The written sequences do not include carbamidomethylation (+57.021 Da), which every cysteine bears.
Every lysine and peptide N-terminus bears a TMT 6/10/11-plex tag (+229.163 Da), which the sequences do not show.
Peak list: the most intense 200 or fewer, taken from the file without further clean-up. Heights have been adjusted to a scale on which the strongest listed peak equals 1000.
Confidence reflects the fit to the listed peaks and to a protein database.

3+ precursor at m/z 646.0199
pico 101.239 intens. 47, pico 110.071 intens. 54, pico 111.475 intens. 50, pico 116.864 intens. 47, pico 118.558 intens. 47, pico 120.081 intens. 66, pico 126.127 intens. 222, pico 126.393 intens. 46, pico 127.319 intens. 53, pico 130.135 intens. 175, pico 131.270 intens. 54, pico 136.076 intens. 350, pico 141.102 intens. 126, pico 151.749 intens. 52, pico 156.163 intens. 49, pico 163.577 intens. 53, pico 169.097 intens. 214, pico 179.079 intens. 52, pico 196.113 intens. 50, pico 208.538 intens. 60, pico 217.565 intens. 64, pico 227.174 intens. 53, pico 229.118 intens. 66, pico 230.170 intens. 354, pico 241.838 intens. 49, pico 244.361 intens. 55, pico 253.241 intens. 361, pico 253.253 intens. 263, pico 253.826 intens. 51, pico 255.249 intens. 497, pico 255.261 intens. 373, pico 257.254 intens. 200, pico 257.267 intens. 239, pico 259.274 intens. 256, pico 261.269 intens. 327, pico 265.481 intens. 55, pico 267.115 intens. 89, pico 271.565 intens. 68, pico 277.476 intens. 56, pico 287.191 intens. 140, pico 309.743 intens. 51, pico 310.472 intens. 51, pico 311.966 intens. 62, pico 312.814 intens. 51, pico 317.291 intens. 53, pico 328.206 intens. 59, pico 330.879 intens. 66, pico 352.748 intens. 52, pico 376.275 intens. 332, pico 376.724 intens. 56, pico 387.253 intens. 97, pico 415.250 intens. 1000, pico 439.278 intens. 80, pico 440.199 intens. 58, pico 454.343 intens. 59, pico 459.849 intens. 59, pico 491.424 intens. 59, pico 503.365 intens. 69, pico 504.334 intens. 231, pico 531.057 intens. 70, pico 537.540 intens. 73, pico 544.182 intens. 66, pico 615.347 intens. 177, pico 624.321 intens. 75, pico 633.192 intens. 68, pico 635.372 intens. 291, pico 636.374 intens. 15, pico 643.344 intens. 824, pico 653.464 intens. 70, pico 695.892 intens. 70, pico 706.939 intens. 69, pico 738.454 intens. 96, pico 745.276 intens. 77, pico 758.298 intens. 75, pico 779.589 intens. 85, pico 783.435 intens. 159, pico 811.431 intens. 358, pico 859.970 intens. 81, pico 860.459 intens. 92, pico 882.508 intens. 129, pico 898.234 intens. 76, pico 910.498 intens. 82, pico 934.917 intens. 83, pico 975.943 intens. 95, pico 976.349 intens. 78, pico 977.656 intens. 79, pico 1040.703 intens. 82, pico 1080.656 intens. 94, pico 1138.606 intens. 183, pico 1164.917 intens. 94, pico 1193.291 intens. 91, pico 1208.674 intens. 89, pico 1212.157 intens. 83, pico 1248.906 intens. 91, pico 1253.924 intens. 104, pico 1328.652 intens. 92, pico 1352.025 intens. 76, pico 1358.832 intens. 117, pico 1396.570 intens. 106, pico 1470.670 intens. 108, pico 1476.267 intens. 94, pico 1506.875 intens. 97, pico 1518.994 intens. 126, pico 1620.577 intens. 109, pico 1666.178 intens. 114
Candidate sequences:
1) GQPMPAVLDYMQK	0.99
Modifications: only the fixed ones
Molecular formula: C81[13C]8H144N18[15N]2O23S2
Monoisotopic mass: 1935.0364 Da
Precursor mass error: +0.8 ppm
Share of listed intensity explained: 38%
Bond coverage: 9 of 12
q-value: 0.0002
Protein: alpha-L-fucosidase (MGAL_10B017145, A0A8B6GG04)
Position in protein: 66-78
Protein's organism: Mytilus galloprovincialis
Measured neutral mass: 1935.038 Da
Residues whose order the peaks leave open: P3-M4, P5-A6, L8-D9
Identified fragments:
ion	m/z
y1	376.28
y2	504.33
y3	635.37
b1	287.19
b2	415.25
b4	643.34
b6	811.43
b7	910.50
b9	1138.61
a2	387.25
a4	615.35
a6	783.44
a7	882.51
immonium Y	136.08
cleaved tag	230.17
tag reporter	126.13
tag reporter	130.14
y3 13C	636.37

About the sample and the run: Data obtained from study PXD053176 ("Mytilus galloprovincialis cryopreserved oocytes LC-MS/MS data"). The material is from Mytilus galloprovincialis. Recorded for this sample: material: oocytes; multiplexed conditions: seawater control, DMSO 1.5 M, ethylene glycol 1.5 M, each cryoprotectant with flash freezing or monitored slow freezing; fraction: 6. Digest: trypsin. Instrument | LTQ Orbitrap Elite.